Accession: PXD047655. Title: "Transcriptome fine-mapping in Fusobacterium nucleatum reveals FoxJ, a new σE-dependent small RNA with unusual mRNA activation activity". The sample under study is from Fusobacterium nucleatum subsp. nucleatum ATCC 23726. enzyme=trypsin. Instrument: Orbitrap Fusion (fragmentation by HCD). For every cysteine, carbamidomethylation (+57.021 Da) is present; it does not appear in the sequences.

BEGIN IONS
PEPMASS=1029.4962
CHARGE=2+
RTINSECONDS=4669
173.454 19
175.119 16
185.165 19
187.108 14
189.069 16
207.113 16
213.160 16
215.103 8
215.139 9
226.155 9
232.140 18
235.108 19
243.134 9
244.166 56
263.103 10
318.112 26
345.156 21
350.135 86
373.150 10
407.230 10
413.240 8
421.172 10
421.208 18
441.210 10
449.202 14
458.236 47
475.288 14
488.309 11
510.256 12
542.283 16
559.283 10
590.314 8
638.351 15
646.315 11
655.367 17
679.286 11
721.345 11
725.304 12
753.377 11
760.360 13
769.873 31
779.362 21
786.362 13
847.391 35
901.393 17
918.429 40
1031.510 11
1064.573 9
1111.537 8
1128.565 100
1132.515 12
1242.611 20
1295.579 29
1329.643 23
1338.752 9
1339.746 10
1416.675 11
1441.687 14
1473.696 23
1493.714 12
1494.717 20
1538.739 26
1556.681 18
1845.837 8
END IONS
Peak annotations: 207.113 = a2; 226.155 = y2-H2O; 235.108 = b2; 244.166 = y2; 350.135 = b3; 407.230 = y3; 421.208 = a4; 449.202 = b4; 510.256 = int. PPSID; 638.351 = int. PPSIDK; 721.345 = y12++; 769.873 = y13++; 786.362 = y6; 901.393 = y7; 1441.687 = y12; 1538.739 = y13
Hits: {"SFDVAPPSIDKN[Deamidated]SEYYPK": "90%"}
Elemental formula: C94H136N20O32 | Precursor mass error: +7.2 ppm | Cleavages seen: 9 of 17 | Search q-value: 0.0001 | Residues the ladder does not order: S1-F2, P7-K11, S13-Y15, P17-K18